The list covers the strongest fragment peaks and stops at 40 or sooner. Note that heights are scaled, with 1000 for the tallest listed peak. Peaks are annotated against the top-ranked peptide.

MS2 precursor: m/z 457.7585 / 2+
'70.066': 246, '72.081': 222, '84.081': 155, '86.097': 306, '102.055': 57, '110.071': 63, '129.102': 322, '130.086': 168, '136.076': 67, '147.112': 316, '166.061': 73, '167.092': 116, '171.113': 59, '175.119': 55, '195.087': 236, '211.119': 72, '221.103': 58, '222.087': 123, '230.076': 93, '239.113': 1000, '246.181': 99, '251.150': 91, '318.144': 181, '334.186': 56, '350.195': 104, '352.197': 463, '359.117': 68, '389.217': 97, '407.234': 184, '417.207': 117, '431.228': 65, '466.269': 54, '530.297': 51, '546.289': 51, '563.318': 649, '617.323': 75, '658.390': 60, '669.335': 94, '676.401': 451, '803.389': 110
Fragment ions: imm(P) at 70.066, imm(V) at 72.081, imm(K-NH3) at 84.081, imm(L/I) at 86.097, imm(H) at 110.071, y1-H2O at 129.102, y1-NH3 at 130.086, imm(Y) at 136.076, y1 at 147.112, a2 at 211.119, b2-H2O at 221.103, b2 at 239.113, y2 at 246.181, int(HL) at 251.150, int(PGY) at 318.144, b3-H2O at 334.186, b3 at 352.197, y7++ at 407.234, int(LPGY) at 431.228, y4 at 466.269, y5-NH3 at 546.289, y5 at 563.318, b6 at 669.335, y6 at 676.401
Best match: THLPGYVK
Confidence in the match: firm, 99%
Molecular formula: C43H67N11O11 | Calculated monoisotopic mass: 913.5022 Da | Mass error: +0.3 ppm | Intensity explained: 78% | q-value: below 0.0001 | Species: Nezara viridula | Order not shown by the fragments: G5-Y6

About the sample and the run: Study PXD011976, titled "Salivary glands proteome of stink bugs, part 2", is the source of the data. Taxonomy: Nezara viridula. Proteolysis was carried out with trypsin. MS instrument: Q Exactive Plus.